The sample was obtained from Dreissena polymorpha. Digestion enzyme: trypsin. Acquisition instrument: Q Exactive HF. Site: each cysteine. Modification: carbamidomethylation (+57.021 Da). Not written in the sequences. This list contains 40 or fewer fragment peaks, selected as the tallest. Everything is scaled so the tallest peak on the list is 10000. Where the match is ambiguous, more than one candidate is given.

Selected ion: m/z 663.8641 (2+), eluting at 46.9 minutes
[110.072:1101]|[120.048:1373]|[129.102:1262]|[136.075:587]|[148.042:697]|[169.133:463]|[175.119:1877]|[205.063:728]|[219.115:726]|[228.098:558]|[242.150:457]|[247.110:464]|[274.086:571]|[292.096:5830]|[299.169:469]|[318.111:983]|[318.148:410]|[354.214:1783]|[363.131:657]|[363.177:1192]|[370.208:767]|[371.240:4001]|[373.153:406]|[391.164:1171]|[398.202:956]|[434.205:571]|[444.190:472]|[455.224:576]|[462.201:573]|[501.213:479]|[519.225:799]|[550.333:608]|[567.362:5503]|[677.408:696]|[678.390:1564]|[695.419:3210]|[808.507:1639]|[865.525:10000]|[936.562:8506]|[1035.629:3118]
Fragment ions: y1 at 175.119, internal GM[+15.9949] at 205.063, internal M[+15.9949]V-CO at 219.115, b3-CH4SO at 228.098, internal IQ at 242.150, internal M[+15.9949]V at 247.110, b3-H2O at 274.086, b3 at 292.096, internal GIQ at 299.169, internal M[+15.9949]VA at 318.148, y3-NH3 at 354.214, internal AGIQ at 370.208, y3 at 371.240, b4-H2O at 373.153, b4 at 391.164, b5-CH4SO at 398.202, a5 at 434.205, b5-H2O at 444.190, b6-CH4SO at 455.224, b5 at 462.201, b6-H2O at 501.213, b6 at 519.225, y5-NH3 at 550.333, y5 at 567.362, y6-NH3 at 678.390, y6 at 695.419, y7 at 808.507, y8 at 865.525, y9 at 936.562, y10 at 1035.629
Putative IDs:
1) SGM[+15.9949]VAGIQPVPVR, near certain
Modified residues: oxidation on M3
Elemental formula: C57H99N17O17S
Error: +0.8 ppm
Backbone bonds with an ion: 8 of 12
From protein: Uncharacterized protein (DPMN_036568, A0A9D4M9N4)
Protein positions: 739-751
Measured neutral mass: 1325.714 Da
Residues whose order the peaks leave open: S1-M3, P9-V10, P11-V12